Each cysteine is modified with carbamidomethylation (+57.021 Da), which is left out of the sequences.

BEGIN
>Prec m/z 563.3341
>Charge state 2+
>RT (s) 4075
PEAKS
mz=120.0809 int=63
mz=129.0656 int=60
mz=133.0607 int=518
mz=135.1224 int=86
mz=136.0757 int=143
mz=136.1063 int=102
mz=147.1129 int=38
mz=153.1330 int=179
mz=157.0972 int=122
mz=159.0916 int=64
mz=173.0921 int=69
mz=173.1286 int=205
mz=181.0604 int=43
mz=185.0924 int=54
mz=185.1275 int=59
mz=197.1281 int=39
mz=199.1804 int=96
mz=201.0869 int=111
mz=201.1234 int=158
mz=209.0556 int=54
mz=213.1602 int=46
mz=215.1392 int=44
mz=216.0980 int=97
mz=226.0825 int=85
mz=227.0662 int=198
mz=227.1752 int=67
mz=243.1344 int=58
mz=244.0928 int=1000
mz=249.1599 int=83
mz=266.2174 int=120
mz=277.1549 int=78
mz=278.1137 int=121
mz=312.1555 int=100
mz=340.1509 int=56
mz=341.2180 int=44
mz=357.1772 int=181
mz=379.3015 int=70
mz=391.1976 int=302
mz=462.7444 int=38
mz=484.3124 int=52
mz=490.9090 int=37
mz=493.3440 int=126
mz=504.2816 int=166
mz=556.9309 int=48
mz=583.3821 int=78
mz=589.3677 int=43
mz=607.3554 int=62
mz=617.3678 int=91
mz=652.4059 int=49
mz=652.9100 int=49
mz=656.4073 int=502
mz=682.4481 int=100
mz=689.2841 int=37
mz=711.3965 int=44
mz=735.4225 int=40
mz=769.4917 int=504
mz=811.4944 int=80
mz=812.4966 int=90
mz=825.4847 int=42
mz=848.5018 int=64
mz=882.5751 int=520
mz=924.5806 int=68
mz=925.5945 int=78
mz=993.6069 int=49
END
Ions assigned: y1 +K[Label:13C(6)] 153.1330 | y2 +L 266.2174 | y3 +L 379.3015 | y4 +N 493.3440 | y5 +Y 656.4073 | y6 +I 769.4917 | y7 +L 882.5751 | b2 +DQ 244.0928 | b3 +L 357.1772 | y1-H2O 135.1224 | y1-NH3 136.1063 | y8-NH3 993.6069 | b2-H2O 226.0825 | b2-NH3 227.0662 | b3-NH3 340.1509 | a2 216.0980 | internal LI-CO 199.1804 | internal LI 227.1752 | internal IY-CO 249.1599 | internal IY 277.1549 | internal YN 278.1137 | internal NLL 341.2180 | internal IYN 391.1976 | internal LIYN 504.2816 | Imm-Y 136.0757
Sequence: DQLIYNLLK[Label:13C(6)] [firm]
PTMs: a heavy SILAC label on K9
Calculated mass: 1124.6537 Da
Error: -0.0 ppm
Share of listed intensity explained: 62%
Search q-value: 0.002
Organism: Homo sapiens

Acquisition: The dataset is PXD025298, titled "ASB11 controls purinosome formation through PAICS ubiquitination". Sample organism: Homo sapiens. Sample conditions: material: kidney cells; treatment: proteasome inhibitor MG132; dose: 1 mM; time: 16 hours; medium: SILAC DMEM with 10% dialyzed fetal bovine serum; extract: K-ε-GG ubiquitin remnant peptide enrichment; method: SILAC (heavy Arg10/Lys6 vs light), Orbitrap Elite; silac mix: ASB11 overexpression (heavy) vs empty vector (light). Proteins were digested with trypsin. Which fragmentation method? HCD.